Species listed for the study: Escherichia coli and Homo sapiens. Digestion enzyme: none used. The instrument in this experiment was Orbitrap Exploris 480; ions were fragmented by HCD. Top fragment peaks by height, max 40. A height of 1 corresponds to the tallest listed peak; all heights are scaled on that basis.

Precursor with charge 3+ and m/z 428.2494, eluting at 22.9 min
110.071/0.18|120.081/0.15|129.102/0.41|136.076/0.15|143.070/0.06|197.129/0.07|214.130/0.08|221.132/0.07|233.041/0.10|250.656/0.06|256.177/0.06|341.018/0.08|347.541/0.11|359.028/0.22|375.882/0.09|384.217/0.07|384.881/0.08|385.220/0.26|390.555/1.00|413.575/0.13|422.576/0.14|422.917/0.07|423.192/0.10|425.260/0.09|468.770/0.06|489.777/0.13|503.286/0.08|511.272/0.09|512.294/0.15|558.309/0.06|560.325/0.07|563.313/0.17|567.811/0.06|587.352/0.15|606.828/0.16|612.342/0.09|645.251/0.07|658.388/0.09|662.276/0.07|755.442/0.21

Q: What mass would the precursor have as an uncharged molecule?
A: Applying (m/z − 1.00728) × 3 yields 1281.726 Da.

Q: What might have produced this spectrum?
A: RNRTPAAVREL [99%]

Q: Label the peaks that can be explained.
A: 755.442 = y7+ | 587.352 = y5+ | 422.576 = prec-NH3+++ | 658.388 = y6+ | 511.272 = b4-NH3+ | 503.286 = b9-NH3++ | 214.130 = b3++ | 384.217 = b7++ | 567.811 = b10-NH3++

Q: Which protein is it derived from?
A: Acidic leucine-rich nuclear phosphoprotein 32 family member B (ANP32B, Q92688, Homo sapiens), residues 12 to 22.

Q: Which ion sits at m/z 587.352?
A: m/z 587.352 is identified as y5+, representing the last 5 residues (AVREL), charge 1+.